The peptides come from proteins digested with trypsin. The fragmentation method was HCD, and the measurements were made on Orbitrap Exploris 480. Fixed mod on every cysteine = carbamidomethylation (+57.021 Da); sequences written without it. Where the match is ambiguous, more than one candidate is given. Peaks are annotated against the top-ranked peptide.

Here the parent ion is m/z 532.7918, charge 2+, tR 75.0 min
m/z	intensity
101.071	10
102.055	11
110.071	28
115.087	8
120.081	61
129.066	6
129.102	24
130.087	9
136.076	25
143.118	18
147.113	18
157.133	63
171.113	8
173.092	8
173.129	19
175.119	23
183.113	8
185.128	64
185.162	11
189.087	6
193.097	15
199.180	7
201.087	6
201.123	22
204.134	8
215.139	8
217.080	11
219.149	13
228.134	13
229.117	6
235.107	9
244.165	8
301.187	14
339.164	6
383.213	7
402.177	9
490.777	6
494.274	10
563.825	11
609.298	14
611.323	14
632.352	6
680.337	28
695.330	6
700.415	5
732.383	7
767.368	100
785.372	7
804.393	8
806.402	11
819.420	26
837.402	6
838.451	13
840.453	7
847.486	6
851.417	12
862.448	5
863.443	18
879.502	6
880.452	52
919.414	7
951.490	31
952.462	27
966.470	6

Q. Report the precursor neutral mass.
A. 1063.569 Da = 2 × (m/z − 1.00728).

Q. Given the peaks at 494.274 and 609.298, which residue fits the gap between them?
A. The observed gap, 115.024, agrees with the residue mass of aspartate (D), 115.027.

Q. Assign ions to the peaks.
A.
- y1+, 175.119
- y4+, 494.274
- y5+, 609.298
- y6+, 680.337
- y7+, 767.368
- y8+, 880.452
- y9+, 951.490
- b2+, 185.128
- b8+, 819.420
- y8-H2O+, 862.448
- a2+, 157.133
- IS-CO internal, 173.129
- IS-H2O internal, 183.113
- DT-CO internal, 189.087
- IS internal, 201.123
- DT internal, 217.080
- imm. F, 120.081

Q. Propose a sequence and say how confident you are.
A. IAISADTFAR
Chance of being right: 99%

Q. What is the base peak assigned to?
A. m/z 767.368 is identified as y7+, representing the last 7 residues (SADTFAR), charge 1+.

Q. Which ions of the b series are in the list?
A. b2 and b8.

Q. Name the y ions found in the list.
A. y1, y4, y5, y6, y7, y8 and y9.